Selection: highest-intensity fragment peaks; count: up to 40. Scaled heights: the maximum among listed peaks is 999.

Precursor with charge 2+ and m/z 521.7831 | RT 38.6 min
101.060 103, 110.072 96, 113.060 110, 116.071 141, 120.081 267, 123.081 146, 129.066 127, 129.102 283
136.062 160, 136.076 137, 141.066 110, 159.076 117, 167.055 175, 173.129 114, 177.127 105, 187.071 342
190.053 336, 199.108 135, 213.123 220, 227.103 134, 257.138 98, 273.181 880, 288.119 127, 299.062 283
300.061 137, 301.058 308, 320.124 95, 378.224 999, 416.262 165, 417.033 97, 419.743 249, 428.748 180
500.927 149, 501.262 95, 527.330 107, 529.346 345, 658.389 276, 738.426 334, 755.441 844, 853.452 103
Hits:
1) ADTPELQRI 0.99
Modifications: none | Monoisotopic mass: 1041.5455 Da | Backbone bonds with an ion: 5 of 8 | Protein match: LIM and SH3 domain protein 1 (Lasp1, Q61792) | Residues: 102-110 | Taxon: Mus musculus | Observed mass: 1041.552 Da | Order taken from the database: A1-D2, Q7-I9
Matched peaks: 159.076 -> a2 | 187.071 -> b2 | 199.108 -> internal TP | 227.103 -> internal PE | 288.119 -> b3 | 378.224 -> y6++ | 416.262 -> y3 | 419.743 -> y7-H2O++ | 428.748 -> y7++ | 529.346 -> y4 | 658.389 -> y5 | 755.441 -> y6

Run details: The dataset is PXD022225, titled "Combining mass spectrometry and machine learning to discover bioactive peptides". The sample under study is from Mus musculus. Recorded for this sample: material: brain; strain: C57BL/KS; genotype: Lepr db/+; health: lean control; time: age 15 weeks. Sample preparation did not include digestion with a protease. The experiment used HCD for fragmentation.